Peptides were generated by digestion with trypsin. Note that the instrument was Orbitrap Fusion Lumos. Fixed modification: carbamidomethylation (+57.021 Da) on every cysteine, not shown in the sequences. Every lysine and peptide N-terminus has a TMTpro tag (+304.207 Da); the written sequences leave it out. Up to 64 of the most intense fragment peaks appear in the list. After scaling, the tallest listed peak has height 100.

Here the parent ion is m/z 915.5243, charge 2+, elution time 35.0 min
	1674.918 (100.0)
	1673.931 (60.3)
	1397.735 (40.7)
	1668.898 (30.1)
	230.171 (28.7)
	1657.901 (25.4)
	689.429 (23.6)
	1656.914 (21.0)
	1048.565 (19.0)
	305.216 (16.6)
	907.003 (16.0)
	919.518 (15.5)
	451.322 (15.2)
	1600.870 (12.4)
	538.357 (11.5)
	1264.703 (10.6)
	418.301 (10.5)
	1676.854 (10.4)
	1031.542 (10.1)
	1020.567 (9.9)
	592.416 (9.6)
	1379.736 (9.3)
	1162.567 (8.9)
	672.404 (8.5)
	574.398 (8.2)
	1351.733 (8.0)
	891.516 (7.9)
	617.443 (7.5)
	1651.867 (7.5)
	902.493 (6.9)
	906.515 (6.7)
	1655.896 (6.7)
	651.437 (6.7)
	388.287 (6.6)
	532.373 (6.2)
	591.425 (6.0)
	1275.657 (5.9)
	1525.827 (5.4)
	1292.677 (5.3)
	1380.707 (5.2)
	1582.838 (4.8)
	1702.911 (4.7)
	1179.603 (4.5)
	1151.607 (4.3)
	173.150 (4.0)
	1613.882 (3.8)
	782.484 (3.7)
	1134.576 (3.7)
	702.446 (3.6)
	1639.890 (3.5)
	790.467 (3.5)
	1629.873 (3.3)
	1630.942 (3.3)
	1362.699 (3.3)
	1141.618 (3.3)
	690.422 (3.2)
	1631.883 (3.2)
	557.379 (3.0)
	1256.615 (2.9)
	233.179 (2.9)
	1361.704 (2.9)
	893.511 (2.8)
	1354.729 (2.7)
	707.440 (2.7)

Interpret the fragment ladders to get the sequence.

A precursor at m/z 915.5243 with charge 2+ means a neutral mass of 1829.034 Da.

y series, read from the C-terminus, starting from water plus a proton (19.018):
y1 451.322: +432.304 = K(+304.21)
y2 538.357: +87.035 = S
y3 651.437: +113.080 = L/I
y4 782.484: +131.047 = M
y? 1141.618: +359.134 = an unassigned stretch
End of the y ladder to MH+: 688.42 = an unassigned stretch

b ladder, read from the N-terminal end, beginning with a proton (1.007):
b1 418.301: +417.294 = L/I with the terminal +304.21
b2 574.398: +156.097 = R
b3 689.429: +115.031 = D
b4 790.467: +101.038 = T
b5 919.518: +129.051 = E
b6 1048.565: +129.047 = E
b7 1179.603: +131.038 = M
b8 1292.677: +113.074 = L/I
Remaining mass between the last b ion and MH+ - H2O: 519.35 = a gap, perhaps K(+304.21) + S

For the matched peptide, LRDTEEMLSK, the calculated mass is 1829.021 Da. The mass differences alone cannot distinguish L from I.

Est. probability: 99%
Peak labels: 689.43 b(3) | 1048.57 b(6) | 305.22 whole tag | 907.00 precursor-NH3++ | 919.52 b(5) | 451.32 y(1) | 538.36 y(2) | 418.30 b(1) | 1031.54 b(6)-NH3 | 1020.57 a(6) | 1379.74 b(9) | 1162.57 b(7)-NH3 | 672.40 b(3)-NH3 | 574.40 b(2) | 1351.73 a(9) | 902.49 b(5)-NH3 | 906.52 precursor-H2O++ | 651.44 y(3) | 1275.66 b(8)-NH3 | 1292.68 b(8) | 1179.60 b(7) | 1151.61 a(7) | 782.48 y(4) | 790.47 b(4) | 1362.70 b(9)-NH3 | 1141.62 y(7) | 557.38 b(2)-NH3 | 1256.62 y(8) | 1361.70 b(9)-H2O | 893.51 y(5)-H2O